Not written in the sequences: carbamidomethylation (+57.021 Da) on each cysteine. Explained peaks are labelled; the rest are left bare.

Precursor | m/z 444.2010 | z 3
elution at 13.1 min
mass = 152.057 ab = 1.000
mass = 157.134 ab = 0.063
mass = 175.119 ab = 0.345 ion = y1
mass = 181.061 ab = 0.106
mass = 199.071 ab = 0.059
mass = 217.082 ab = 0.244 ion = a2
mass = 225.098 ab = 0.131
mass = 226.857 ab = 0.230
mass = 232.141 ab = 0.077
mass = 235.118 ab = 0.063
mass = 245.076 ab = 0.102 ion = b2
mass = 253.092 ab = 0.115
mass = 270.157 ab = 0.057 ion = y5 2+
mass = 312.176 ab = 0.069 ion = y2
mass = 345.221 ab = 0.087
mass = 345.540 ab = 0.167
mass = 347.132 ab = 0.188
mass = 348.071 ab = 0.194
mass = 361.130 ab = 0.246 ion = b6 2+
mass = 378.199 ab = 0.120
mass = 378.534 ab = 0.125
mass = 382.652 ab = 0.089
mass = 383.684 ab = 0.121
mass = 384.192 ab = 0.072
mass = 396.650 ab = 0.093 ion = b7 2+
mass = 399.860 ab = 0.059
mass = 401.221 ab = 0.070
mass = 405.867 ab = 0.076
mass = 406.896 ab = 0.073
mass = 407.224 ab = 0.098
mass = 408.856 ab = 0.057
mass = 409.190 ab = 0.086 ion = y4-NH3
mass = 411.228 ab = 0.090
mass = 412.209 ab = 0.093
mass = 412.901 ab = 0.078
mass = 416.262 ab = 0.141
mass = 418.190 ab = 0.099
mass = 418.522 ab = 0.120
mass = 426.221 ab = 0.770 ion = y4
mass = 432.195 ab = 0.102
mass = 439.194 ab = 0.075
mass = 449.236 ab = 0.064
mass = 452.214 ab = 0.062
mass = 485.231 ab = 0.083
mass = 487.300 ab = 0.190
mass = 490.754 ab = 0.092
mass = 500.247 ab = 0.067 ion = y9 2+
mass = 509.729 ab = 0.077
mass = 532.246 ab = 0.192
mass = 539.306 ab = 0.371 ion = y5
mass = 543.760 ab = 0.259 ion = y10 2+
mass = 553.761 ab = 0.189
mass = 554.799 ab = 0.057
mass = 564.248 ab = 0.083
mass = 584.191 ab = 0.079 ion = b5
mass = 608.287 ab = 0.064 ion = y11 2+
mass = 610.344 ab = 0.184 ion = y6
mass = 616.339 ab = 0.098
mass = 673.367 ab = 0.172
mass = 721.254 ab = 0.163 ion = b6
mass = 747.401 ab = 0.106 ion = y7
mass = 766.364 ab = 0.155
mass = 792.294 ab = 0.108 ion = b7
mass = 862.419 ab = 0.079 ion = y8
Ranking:
1. DESHDHAIGGHR, high, 99%
Modifications: none | Chemical formula: C53H79N21O20 | Bonds covered: 10 of 11 | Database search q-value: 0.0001 | Source protein: UvrABC system protein C (uvrC, P0A8G2) | Protein positions: 535-546 | Protein's organism: Escherichia coli

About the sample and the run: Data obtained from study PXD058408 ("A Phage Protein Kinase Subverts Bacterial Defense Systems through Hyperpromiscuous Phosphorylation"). Source species: Escherichia coli. Sample conditions: material: cells. Protease used: trypsin. Fragmentation technique: HCD.